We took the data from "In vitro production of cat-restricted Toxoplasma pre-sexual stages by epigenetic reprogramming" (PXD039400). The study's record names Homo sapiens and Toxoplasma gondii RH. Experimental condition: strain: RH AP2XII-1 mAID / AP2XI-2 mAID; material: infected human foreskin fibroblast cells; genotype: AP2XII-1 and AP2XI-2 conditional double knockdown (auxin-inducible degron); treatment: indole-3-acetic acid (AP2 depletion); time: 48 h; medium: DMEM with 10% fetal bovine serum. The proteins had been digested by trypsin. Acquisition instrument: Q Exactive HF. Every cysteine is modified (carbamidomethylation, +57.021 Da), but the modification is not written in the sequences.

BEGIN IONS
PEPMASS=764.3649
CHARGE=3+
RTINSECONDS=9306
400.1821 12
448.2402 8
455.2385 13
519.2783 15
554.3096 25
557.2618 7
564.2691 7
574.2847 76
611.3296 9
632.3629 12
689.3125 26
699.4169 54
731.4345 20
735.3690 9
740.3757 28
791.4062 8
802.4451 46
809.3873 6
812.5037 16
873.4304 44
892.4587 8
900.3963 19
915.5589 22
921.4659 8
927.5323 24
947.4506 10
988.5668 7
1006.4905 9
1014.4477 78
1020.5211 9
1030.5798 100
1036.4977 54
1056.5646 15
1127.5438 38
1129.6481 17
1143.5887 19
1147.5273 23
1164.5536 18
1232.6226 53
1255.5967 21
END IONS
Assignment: HFGIVGECNIQYALDPNSEK
Match probability: 99%
Alternatives: none
Modified residues: only the fixed ones; Chemical formula: C100H151N27O33S; Mass error: +1.8 ppm; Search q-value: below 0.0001; Protein's organism: Toxoplasma gondii; Measured neutral mass: 2290.073 Da; Order taken from the database: H1-I4, A13-L14, P16-K20
Peak labels:
b4 455.2385
b5 554.3096
y5-NH3 557.2618
b10++ 564.2691
y5 574.2847
b6 611.3296
y6 689.3125
b7 740.3757
y8 873.4304
b8 900.3963
b9 1014.4477
y9 1036.4977
b10 1127.5438
y10-NH3 1147.5273
y10 1164.5536
b11 1255.5967
Another precursor seems to contribute: LGNDVDLAVLAAETK (2+, m/z 764.91): b4 400.1821, y4 448.2402, y5 519.2783, y6 632.3629, y7 731.4345, y9 915.5589, y10 1030.5798, y11 1129.6481